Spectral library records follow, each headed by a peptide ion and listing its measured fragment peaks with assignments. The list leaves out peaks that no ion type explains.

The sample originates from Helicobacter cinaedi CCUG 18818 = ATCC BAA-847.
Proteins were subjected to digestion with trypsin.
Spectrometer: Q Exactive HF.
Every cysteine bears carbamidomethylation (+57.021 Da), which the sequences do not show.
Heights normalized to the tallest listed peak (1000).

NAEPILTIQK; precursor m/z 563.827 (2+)
102.0554 , 252 "imm. E"; 129.1024 , 294 "y1-H2O"; 130.0867 , 94 "y1-NH3"; 147.1127 , 210 "y1"; 158.0924 , 617 "a2"; 169.0608 , 407 "b2-NH3"; 173.0922 , 51 "int. AE-CO"; 183.1493 , 275 "int. PI-CO"; 186.0874 , 785 "b2"; 187.1442 , 51 "int. LT-CO";
201.0872 , 53 "int. AE"; 211.1439 , 257 "int. PI"; 215.1390 , 95 "int. LT"; 242.1496 , 93 "int. IQ"; 257.1613 , 136 "y2-H2O"; 258.1445 , 205 "y2-NH3"; 275.1711 , 196 "y2"; 297.1189 , 75 "b3-H2O"; 298.1033 , 237 "b3-NH3"; 315.1299 , 535 "b3";
324.2283 , 209 "int. PIL"; 388.2555 , 160 "y3"; 406.7659 , 152 "y7 2+"; 425.2763 , 291 "int. PILT"; 489.3030 , 349 "y4"; 538.3621 , 100 "int. PILTI"; 602.3882 , 434 "y5"; 666.4193 , 78 "int. PILTIQ"; 715.4750 , 122 "y6"; 794.5164 , 40 "y7-H2O";
795.5036 , 45 "y7-NH3"; 812.5248 , 1000 "y7"; 923.5607 , 107 "y8-H2O"; 941.5664 , 89 "y8"
P(correct): 0.99